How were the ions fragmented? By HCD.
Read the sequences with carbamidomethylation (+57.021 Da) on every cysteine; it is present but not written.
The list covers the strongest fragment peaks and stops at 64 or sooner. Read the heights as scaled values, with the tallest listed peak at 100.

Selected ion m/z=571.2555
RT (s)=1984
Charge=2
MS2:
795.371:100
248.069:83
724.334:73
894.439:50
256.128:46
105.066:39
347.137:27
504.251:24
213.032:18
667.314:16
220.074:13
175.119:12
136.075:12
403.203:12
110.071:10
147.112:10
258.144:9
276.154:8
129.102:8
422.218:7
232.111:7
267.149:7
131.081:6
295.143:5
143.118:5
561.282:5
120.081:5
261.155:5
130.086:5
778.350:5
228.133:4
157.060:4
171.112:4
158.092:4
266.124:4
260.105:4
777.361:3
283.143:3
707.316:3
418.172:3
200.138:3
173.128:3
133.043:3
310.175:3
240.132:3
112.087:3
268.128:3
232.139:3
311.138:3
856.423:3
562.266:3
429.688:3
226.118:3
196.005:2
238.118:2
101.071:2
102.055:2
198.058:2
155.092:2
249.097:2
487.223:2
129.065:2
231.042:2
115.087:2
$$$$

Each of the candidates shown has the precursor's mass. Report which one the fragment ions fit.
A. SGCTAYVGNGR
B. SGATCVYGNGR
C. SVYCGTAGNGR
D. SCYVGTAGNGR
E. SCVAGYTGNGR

E = SCVAGYTGNGR. The number of matched b and y ions is 3 for A, 3 for B, 3 for C, 5 for D and 11 for E.

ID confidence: 99%
Identified fragments: 101.071 [int. AG-28], 112.087 [immonium R-17], 129.065 [int. AG], 133.043 [immonium C(cam)], 136.075 [immonium Y], 143.118 [int. VA-28], 158.092 [y1-17], 171.112 [int. VA], 175.119 [y1], 220.074 [a2], 228.133 [int. VAG], 232.111 [int. CV-28], 232.139 [y2], 248.069 [b2], 260.105 [int. CV], 347.137 [b3], 403.203 [y4], 418.172 [b4], 487.223 [y5-17], 504.251 [y5], 667.314 [y6], 724.334 [y7], 777.361 [y8-18], 778.350 [y8-17], 795.371 [y8], 894.439 [y9]